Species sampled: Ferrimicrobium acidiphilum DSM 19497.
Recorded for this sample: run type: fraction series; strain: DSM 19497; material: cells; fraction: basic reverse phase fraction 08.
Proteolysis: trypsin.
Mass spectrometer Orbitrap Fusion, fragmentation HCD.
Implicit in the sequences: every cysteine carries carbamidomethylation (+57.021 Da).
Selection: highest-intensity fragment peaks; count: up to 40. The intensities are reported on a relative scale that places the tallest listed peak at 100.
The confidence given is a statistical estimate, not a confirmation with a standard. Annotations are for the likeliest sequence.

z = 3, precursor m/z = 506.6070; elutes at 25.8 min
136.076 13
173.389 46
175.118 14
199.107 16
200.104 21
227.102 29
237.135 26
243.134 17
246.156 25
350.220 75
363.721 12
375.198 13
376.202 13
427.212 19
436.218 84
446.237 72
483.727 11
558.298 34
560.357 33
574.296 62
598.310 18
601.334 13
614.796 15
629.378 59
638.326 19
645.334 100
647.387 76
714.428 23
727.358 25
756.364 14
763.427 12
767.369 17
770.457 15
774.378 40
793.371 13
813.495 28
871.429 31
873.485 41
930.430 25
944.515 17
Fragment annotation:
  175.118 y1
  246.156 y2
  375.198 y3
  446.237 y4
  574.296 y5
  645.334 y6
  774.378 y7
  871.429 y8
  436.218 y8++
  237.135 b2
  350.220 b3
  560.357 b5
  647.387 b6
  873.485 b8
  944.515 b9
  756.364 y7-H2O
  427.212 y8-H2O++
  629.378 b6-H2O
  363.721 b7-H2O++
  199.107 int. PE-CO
  200.104 int. AQ
  227.102 int. PE
First choice: VHLPLSPEAQAEAR - almost certain, 99%
PTMs: none; Elemental formula: C66H108N20O21; Calculated mass: 1516.7998 Da; Intensity explained: 71%; Taxon: Ferrimicrobium acidiphilum; Measured neutral mass: 1516.799 Da; Cleavage: one end was not made by the enzyme; Stretches of unproven order: V1-H2, P4-L5